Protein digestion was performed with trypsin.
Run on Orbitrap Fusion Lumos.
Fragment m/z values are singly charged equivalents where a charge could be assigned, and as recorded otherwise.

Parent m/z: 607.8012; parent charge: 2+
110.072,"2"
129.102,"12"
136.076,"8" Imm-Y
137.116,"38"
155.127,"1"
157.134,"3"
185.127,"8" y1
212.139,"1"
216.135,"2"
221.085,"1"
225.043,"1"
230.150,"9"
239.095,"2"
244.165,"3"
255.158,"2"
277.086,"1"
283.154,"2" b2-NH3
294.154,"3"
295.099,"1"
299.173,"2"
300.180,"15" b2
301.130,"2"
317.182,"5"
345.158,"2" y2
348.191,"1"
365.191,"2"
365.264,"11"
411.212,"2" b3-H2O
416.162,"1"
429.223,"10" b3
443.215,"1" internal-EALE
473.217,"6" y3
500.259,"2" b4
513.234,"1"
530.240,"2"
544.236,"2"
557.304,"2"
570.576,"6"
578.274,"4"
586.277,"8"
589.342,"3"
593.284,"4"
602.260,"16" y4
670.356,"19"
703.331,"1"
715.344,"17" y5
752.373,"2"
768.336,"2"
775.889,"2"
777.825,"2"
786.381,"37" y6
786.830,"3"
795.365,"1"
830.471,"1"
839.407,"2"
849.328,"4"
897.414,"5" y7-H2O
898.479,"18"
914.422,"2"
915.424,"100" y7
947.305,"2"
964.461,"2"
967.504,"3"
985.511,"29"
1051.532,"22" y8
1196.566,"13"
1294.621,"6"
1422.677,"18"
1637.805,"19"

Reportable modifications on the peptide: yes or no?
Yes, this peptide has a heavy SILAC label on K2, carbamidomethylation on C8 and a heavy SILAC label on R9.

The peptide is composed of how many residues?
Number of residues: 9.

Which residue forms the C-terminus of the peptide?
Arginine, R.

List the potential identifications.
{"YK[+8.0142]EALEQC[+57.0215]R[+10.0083]": 0.99}

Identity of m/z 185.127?
m/z 185.127 is due to y1, that is, the last residue (R), charge 1+.

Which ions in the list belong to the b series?
b2, b3 and b4.

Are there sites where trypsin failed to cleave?
Missed sites: 0.